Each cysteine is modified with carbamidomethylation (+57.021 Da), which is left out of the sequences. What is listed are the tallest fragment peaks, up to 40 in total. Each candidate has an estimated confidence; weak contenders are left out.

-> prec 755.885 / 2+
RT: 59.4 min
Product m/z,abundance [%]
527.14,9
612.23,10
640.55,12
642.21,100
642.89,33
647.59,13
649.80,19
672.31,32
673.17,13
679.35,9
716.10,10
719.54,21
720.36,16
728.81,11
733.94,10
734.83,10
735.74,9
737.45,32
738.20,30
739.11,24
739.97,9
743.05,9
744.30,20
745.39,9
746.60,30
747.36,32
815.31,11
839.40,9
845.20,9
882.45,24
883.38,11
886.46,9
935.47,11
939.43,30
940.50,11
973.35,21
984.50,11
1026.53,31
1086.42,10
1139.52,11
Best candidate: WNALSGPIPDDVAR
Confidence in the match: 90%
Alternative assignments: none
Modifications: none
Monoisotopic mass: 1509.7576 Da
Intensity explained: 29%
Bond coverage: 5 of 13
Peaks accounted for:
672.31 → y6
882.45 → y8
939.43 → y9
1026.53 → y10
1139.52 → y11
839.40 → b8
612.23 → b6-17
747.36 → p-18^2
673.17 → y6 13C
883.38 → y8 13C
940.50 → y9 13C

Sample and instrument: The protease here was trypsin. Peptides were fragmented with CID. MS2 resolution: low (0.5 m/z tolerance).